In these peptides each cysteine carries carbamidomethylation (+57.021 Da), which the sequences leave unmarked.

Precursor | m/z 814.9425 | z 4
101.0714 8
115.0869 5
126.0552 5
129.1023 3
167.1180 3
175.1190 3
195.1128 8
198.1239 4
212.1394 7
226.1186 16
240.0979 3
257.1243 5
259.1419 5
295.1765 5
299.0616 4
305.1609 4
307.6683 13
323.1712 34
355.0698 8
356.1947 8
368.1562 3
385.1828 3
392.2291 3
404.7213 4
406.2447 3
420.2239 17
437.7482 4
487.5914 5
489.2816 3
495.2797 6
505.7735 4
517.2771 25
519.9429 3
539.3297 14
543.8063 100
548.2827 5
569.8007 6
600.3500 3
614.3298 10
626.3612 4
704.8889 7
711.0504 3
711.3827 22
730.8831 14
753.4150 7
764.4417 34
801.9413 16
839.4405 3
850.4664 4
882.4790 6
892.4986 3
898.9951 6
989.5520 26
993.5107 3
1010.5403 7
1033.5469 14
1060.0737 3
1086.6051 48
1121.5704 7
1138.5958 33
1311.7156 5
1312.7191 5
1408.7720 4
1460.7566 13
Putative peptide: KLQQQQQQQPPQPPPPPPQPPQPQPGPLR
Match confidence: confident, 99%
Lower-ranked matches: none found
Mods: none | Molecular formula: C146H230N44O41 | Calculated monoisotopic mass: 3255.7265 Da | Precursor error: +4.4 ppm | Share of listed intensity explained: 78% | Bond coverage: 16 of 28 | Protein: Homeobox protein CDX-2 (CDX2, Q99626) | Residues: 248-276 | Precursor neutral mass: 3255.741 Da | Stretches of unproven order: K1-Q5, P10-Q12, P18-Q19, P23-Q24, P25-L28
Assignments:
y10++	543.8063
y10	1086.6051
y7	764.4417
QPP internal	323.1712
b9	1138.5958
y9	989.5520
PPQPP internal	517.2771
PPQP internal	420.2239
QP internal	226.1186
y15++	801.9413
b12++	730.8831
y5	539.3297
b12	1460.7566
PPQPPP internal	614.3298
PP internal	195.1128
imm. Q	101.0714
y13++	704.8889
b8	1010.5403
b9-NH3	1121.5704
y14++	753.4150
b7	882.4790
y17++	898.9951
b9++	569.8007
y9++	495.2797
y12 13C	1312.7191
PQPPQ internal	548.2827
QQ internal	257.1243
y12	1311.7156
y16++	850.4664
y13	1408.7720
b8++	505.7735
QP-CO internal	198.1239
b5	626.3612
QQQ internal	385.1828
b8-NH3	993.5107
y1	175.1190
y8	892.4986
y20++	1060.0737
PP-CO internal	167.1180

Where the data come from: Biological source: Homo sapiens. Recorded for this sample: strain: HEK293; material: cells; fraction: 07. For digestion, trypsin was used. For these spectra the fragmentation method was HCD.